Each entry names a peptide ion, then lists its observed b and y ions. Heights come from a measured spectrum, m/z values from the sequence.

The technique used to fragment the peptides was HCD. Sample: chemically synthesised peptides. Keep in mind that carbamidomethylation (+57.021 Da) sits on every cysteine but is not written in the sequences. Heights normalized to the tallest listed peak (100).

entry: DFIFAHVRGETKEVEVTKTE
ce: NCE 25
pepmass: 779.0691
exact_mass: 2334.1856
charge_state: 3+
masses: [148.060, 249.108, 263.103, 376.187, 377.203, 478.251, 701.367, 706.362, 871.458, 906.976, 929.478, 934.473, 980.002, 980.510, 1044.050]
heights: [26, 50, 47, 31, 19, 14, 15, 24, 21, 22, 25, 17, 17, 100, 18]
ann: ["y1", "y2", "b2", "b3", "y3", "y4", "b12^2", "y6", "y15^2", "y16^2", "b16^2", "y8", "b17^2", "y17^2", "b18^2"]

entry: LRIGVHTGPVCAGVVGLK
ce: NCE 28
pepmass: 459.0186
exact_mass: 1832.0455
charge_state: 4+
masses: [147.113, 208.647, 258.181, 260.197, 270.187, 270.192, 278.836, 286.692, 317.218, 322.211, 338.716, 344.210, 389.240, 397.554, 402.226, 416.287, 417.751, 421.233, 440.240, 440.298, 466.277, 515.355, 515.811, 539.366, 572.377, 595.827, 631.345, 643.414, 659.856, 676.425, 709.390, 777.473, 787.435, 803.444, 834.494, 1030.616]
heights: [10, 2, 1, 5, 1, 1, 1, 1, 24, 2, 2, 1, 4, 2, 6, 42, 56, 1, 1, 1, 33, 13, 100, 4, 58, 27, 7, 50, 30, 9, 3, 3, 2, 8, 6, 1]
ann: ["y1", "y4^2", "y5^2", "y2", "b5^2", "b2", "b8^3", "y6^2", "y3", "y7^2", "b6^2", "b10^3", "b7^2", "b11^3", "y8^2", "y4", "b8^2", "b12^3", "b13^3", "b4", "b9^2", "y5", "b10^2", "b5", "y6", "b11^2", "b12^2", "y7", "b13^2", "b6", "b14^2", "b7", "b16^2", "y8", "b8", "b10"]

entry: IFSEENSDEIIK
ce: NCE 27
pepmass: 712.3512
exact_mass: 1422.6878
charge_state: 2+
masses: [147.113, 260.197, 261.160, 348.192, 373.281, 474.238, 477.234, 502.324, 538.759, 582.275, 606.277, 617.350, 655.809, 704.383, 720.320, 807.352, 818.425, 922.379, 947.468, 1051.422, 1076.511, 1163.543, 1277.590, 1310.611]
heights: [8, 8, 41, 8, 3, 1, 2, 5, 1, 5, 2, 3, 14, 9, 1, 1, 18, 1, 22, 2, 17, 100, 1, 13]
ann: ["y1", "y2", "b2", "b3", "y3", "y8^2", "b4", "y4", "y9^2", "y10^2", "b5", "y5", "y11^2", "y6", "b6", "b7", "y7", "b8", "y8", "b9", "y9", "y10", "b11", "y11"]

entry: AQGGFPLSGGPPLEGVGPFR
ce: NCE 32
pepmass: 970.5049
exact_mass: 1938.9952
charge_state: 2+
masses: [175.119, 200.103, 257.124, 314.146, 322.187, 419.240, 461.214, 476.262, 534.795, 563.306, 575.330, 632.352, 740.401, 758.383, 761.394, 813.936, 872.426, 874.478, 971.531, 1068.584, 1125.605, 1182.627, 1269.659, 1382.743, 1479.795, 1626.864, 1740.907]
heights: [7, 14, 3, 8, 1, 7, 8, 23, 18, 2, 3, 32, 32, 2, 10, 4, 2, 2, 14, 46, 26, 50, 70, 14, 100, 1, 5]
ann: ["y1", "b2", "b3", "b4", "y2", "y3", "b5", "y4", "y10^2", "y11^2", "y5", "y6", "y15^2", "b8", "y7", "y16^2", "b10", "y8", "y9", "y10", "y11", "y12", "y13", "y14", "y15", "y16", "y18"]

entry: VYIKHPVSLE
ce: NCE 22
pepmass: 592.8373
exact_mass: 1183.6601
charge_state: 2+
masses: [148.060, 261.145, 263.139, 348.177, 376.223, 419.253, 461.771, 462.769, 504.318, 519.311, 543.303, 544.298, 641.377, 681.357, 809.452, 837.498, 922.536, 924.530, 1037.614, 1085.599]
heights: [28, 23, 71, 33, 15, 10, 38, 33, 9, 83, 45, 52, 21, 28, 51, 69, 100, 19, 12, 10]
ann: ["y1", "y2", "b2", "y3", "b3", "b7^2", "y8^2", "b8^2", "b4", "b9^2", "y9^2", "y5", "b5", "y6", "y7", "b7", "y8", "b8", "b9", "y9"]

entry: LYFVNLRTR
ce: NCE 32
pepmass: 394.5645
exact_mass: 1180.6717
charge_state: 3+
masses: [175.119, 273.180, 276.167, 277.155, 330.201, 379.735, 424.223, 432.268, 453.269, 453.763, 534.801, 659.395, 758.463, 905.532]
heights: [30, 2, 5, 3, 5, 18, 1, 2, 100, 44, 52, 7, 4, 1]
ann: ["y1", "y4^2", "y2", "b2", "y5^2", "y6^2", "b3", "y3", "y7^2", "b7^2", "y8^2", "y5", "y6", "y7"]

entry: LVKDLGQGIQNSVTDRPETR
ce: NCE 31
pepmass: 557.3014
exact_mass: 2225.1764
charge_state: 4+
masses: [175.119, 213.160, 276.167, 329.685, 377.727, 387.199, 406.237, 434.885, 437.723, 456.282, 462.779, 472.579, 487.257, 502.262, 530.773, 569.366, 587.794, 626.387, 651.823, 658.363, 672.015, 705.038, 708.365, 736.876, 754.446, 811.467, 829.416, 885.958, 924.551, 943.472]
heights: [4, 8, 13, 8, 2, 1, 4, 3, 11, 3, 1, 1, 10, 5, 18, 4, 54, 4, 100, 4, 16, 5, 9, 25, 2, 20, 2, 2, 4, 2]
ann: ["y1", "b2", "y2", "y5^2", "b7^2", "y6^2", "b8^2", "y11^3", "y7^2", "b4", "b9^2", "y12^3", "y8^2", "y4", "y9^2", "b5", "y10^2", "b6", "y11^2", "y5", "y18^3", "y19^3", "y12^2", "y13^2", "b7", "b8", "y15^2", "y16^2", "b9", "y17^2"]

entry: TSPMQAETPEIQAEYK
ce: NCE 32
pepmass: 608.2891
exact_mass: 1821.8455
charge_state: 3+
masses: [147.113, 189.087, 310.176, 376.203, 439.219, 489.251, 510.256, 638.314, 751.398, 880.441, 977.494]
heights: [53, 100, 76, 10, 17, 16, 63, 73, 66, 38, 15]
ann: ["y1", "b2", "y2", "y6^2", "y3", "y8^2", "y4", "y5", "y6", "y7", "y8"]

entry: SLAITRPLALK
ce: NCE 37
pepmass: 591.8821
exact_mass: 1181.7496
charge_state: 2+
masses: [147.113, 201.123, 260.197, 272.160, 331.234, 456.305, 491.824, 541.371, 548.366, 642.393, 697.472, 798.520, 852.530, 911.604, 923.567, 982.641, 1036.651]
heights: [55, 77, 19, 44, 7, 6, 17, 12, 7, 10, 9, 51, 8, 44, 45, 100, 18]
ann: ["y1", "b2", "y2", "b3", "y3", "y8^2", "y9^2", "y5", "y10^2", "b6", "y6", "y7", "b8", "y8", "b9", "y9", "b10"]

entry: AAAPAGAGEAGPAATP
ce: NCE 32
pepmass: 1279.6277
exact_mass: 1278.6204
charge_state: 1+
masses: [116.071, 143.081, 214.119, 217.118, 288.155, 311.171, 359.193, 382.208, 439.230, 456.245, 510.267, 513.267, 567.289, 584.304, 696.331, 713.346, 767.368, 824.390, 898.427, 921.442, 992.480, 1063.517, 1066.516, 1137.553, 1164.564]
heights: [9, 7, 12, 15, 2, 25, 2, 21, 81, 33, 72, 18, 34, 7, 100, 2, 54, 49, 2, 26, 25, 18, 18, 2, 11]
ann: ["y1", "b2", "b3", "y2", "y3", "b4", "y4", "b5", "b6", "y5", "b7", "y6", "b8", "y7", "b9", "y8", "b10", "b11", "y11", "b12", "b13", "b14", "y13", "y14", "b15"]